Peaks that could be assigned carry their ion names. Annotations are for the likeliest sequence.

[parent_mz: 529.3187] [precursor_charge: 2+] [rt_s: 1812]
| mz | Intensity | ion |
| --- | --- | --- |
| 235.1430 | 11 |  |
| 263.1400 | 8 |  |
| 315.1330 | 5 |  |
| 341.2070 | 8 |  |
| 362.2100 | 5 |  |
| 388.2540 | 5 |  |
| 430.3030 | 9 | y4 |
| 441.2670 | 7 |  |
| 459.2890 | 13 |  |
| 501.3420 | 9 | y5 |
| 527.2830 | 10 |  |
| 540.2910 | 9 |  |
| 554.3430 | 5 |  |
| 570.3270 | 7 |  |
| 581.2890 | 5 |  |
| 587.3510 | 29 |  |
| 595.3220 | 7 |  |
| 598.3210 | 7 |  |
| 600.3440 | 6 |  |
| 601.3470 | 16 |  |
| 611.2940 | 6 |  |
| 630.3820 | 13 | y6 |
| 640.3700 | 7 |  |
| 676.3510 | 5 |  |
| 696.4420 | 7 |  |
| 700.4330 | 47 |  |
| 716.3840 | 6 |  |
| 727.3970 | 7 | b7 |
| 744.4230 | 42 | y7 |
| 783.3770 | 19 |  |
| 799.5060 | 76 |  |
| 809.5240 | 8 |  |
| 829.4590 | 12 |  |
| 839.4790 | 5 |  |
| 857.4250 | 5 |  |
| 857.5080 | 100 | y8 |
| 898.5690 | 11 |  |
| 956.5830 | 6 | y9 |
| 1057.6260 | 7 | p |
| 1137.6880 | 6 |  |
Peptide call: TVLNEAVLAK
Confidence: 0.99
Modifications: none; Calculated mass: 1056.6179 Da; Intensity explained: 34%; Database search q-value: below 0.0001; Order taken from the database: L8-K10

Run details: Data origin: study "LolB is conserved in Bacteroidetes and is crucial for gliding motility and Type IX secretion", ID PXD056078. Derived from Flavobacterium johnsoniae. For digestion, trypsin was used. Data acquired on timsTOF Pro.